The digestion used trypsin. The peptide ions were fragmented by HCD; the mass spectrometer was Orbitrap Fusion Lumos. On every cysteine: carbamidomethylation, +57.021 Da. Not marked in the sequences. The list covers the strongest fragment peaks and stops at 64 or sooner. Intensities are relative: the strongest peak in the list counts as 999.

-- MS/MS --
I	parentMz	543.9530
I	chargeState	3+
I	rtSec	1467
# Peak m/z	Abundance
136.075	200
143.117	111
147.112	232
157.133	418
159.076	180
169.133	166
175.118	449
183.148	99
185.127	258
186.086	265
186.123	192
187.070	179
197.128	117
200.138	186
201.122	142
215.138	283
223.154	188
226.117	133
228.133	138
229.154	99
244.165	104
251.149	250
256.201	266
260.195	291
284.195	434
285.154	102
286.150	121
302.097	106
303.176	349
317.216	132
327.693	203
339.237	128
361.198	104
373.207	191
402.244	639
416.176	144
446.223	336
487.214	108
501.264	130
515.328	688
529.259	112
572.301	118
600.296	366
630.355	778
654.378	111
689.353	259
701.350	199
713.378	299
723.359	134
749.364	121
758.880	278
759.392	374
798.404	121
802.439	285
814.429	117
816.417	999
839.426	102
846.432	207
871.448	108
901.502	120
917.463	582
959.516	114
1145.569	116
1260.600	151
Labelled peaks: 175.118 [y1 +R], 303.176 [y2 +Q], 402.244 [y3 +V], 515.328 [y4 +L], 630.355 [y5 +D], 759.392 [y6 +E], 816.417 [y7 +G], 917.463 [y8 +T], 1145.569 [y10 +DI], 1260.600 [y11 +D], 723.359 [y13²⁺ +GK], 758.880 [y14²⁺ +A], 185.127 [b2 +IA], 600.296 [b6], 713.378 [b7 +I], 814.429 [b8 +T], 871.448 [b9 +G], 286.150 [y2-NH3], 798.404 [y7-H2O], 157.133 [a2], 572.301 [a6], 159.076 [internal TG], 186.123 [internal GK], 187.070 [internal GE], 197.128 [internal IT-H2O], 200.138 [internal VQ-CO], 215.138 [internal IT], 228.133 [internal VQ], 302.097 [internal GED], 416.176 [internal GKDD]
Best candidate: IAGKDDITGEDLVQR
Match probability: 0.99
Chemical formula: C68H116N20O26
Calculated mass: 1628.8370 Da
Precursor mass error: +0.1 ppm
Explained intensity: 60%
Cleavages seen: 13 of 14
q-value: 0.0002
Order not fixed by the main ion series: G3-K4